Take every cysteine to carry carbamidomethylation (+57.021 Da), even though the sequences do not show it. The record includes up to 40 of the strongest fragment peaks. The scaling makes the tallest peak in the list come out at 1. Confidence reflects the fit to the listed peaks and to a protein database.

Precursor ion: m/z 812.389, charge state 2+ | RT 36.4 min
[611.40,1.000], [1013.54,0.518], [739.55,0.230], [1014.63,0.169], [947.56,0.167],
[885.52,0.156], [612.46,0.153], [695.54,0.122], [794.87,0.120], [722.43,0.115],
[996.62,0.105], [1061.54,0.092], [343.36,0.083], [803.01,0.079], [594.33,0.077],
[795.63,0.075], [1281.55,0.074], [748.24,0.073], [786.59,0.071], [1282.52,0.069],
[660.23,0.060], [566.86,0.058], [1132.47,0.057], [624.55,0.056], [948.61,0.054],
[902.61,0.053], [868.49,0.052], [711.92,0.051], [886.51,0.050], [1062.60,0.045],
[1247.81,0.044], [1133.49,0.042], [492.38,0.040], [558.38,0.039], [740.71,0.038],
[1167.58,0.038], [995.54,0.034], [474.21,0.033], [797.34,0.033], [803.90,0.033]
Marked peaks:
ion	m/z
y3	343.36
y6	611.40
y7	739.55
y9	947.56
y10	1061.54
y11	1132.47
y11++	566.86
y12	1247.81
y12++	624.55
y14++	695.54
b5	492.38
b9	885.52
b10	1013.54
b12	1167.58
b13	1281.55
y6-NH3	594.33
y7-NH3	722.43
b5-H2O	474.21
b8-NH3	797.34
b9-NH3	868.49
b10-H2O	995.54
b10-NH3	996.62
y6 isotope	612.46
y7 isotope	740.71
b9 isotope	886.51
y9 isotope	948.61
b10 isotope	1014.63
y10 isotope	1062.60
y11 isotope	1133.49
b13 isotope	1282.52
Match: SFAADANHAQPGNPAR
Estimated confidence: 99%
Mods: none
Calculated mass: 1622.7550 Da
Intensity explained: 85%
Cleavages seen: 9 of 15
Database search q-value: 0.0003
Observed mass: 1622.763 Da
Residues whose order the peaks leave open: S1-F2, H8-A9, P11-G12, P14-R16

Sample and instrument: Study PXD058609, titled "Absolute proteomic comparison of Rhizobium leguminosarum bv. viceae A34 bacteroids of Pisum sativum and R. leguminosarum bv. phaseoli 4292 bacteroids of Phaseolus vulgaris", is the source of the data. Experimental condition: material: root nodule bacteroids. Proteolysis: trypsin. The fragmentation method was CID, and the measurements were made on LTQ Orbitrap. Fragment m/z values are accurate only to about 0.5.